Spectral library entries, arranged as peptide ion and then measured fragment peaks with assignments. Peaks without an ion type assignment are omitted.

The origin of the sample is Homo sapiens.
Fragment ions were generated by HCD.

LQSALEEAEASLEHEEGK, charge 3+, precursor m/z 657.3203
101.07[84] imm Q
102.06[78] imm E
129.10[58] y1-H2O
159.08[78] internal-SA
185.13[65] internal-AL
204.13[172] y2
214.16[54] a2
215.14[117] internal-LE-CO
225.12[350] b2-NH3
242.15[787] b2
243.13[154] internal-LE
272.16[155] internal-SAL
311.17[58] b3-H2O
312.12[63] internal-EEA-H2O
329.18[97] b3
330.13[63] internal-EEA
333.18[73] y3
372.18[84] internal-LEE
383.20[97] b4-NH3
401.20[95] internal-SALE
462.22[104] y4
564.76[74] y10++
599.28[224] y5
651.65[67] prec-NH3+++
664.80[150] y12++
720.32[88] y13-H2O++
720.82[137] y13-H2O++ M+1
728.32[143] y6
729.32[302] y13++
785.87[310] y14++
821.39[151] y15++
841.41[123] y7
855.90[105] y16-H2O++
864.90[999] y16++
920.42[206] y17-NH3++
928.44[388] y8
999.47[399] y9
1128.52[274] y10
1199.55[239] y11
1328.60[141] y12
1457.63[105] y13
P(correct): 0.99

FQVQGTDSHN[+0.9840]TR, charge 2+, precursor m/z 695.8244
120.08[387] imm F
175.12[44] y1
259.11[123] b2-NH3
276.14[999] b2
276.17[401] y2
358.17[35] b3-NH3
375.21[141] b3
391.20[30] y3
508.73[38] y9++
558.26[57] y10++
613.78[66] y11-NH3++
615.29[185] y5
730.32[62] y6
831.37[41] y7
870.37[46] y8-H2O
888.39[493] y8
999.42[171] y9-NH3
1016.44[263] y9
1115.51[472] y10
P(correct): 0.99

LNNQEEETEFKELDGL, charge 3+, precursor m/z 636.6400
120.08[114] imm F
171.11[81] y2-H2O
211.11[247] b2-NH3
228.13[468] b2
231.10[139] internal-ET
243.11[171] internal-NQ
325.15[166] b3-NH3
342.17[130] b3
411.23[144] y7++
526.28[233] y9++
546.29[844] y5
655.32[493] y11++
674.38[239] y6
710.83[455] y12-H2O++
719.84[999] y12++
775.35[641] y13-NH3++
783.87[227] y13++
821.45[593] y7
832.37[156] y14-NH3++
840.89[747] y14++
889.40[168] y15-NH3++
897.91[572] y15++
1051.55[516] y9
1309.62[169] y11
P(correct): 0.90

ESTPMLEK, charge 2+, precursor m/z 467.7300
129.10[221] y1-H2O
130.09[91] y1-NH3
147.11[174] y1
189.09[52] a2
199.07[96] b2-H2O
201.11[51] internal-PM-CO
229.10[102] internal-PM
258.15[132] y2-H2O
276.16[156] y2
300.12[42] b3-H2O
309.17[573] y5++
342.18[81] internal-PML
350.69[108] y6-H2O++
359.69[79] y6++
389.24[278] y3
397.17[122] b4-H2O
471.23[95] internal-PMLE
520.28[260] y4
599.32[39] y5-H2O
617.33[999] y5
718.38[163] y6
805.41[65] y7
P(correct): 0.99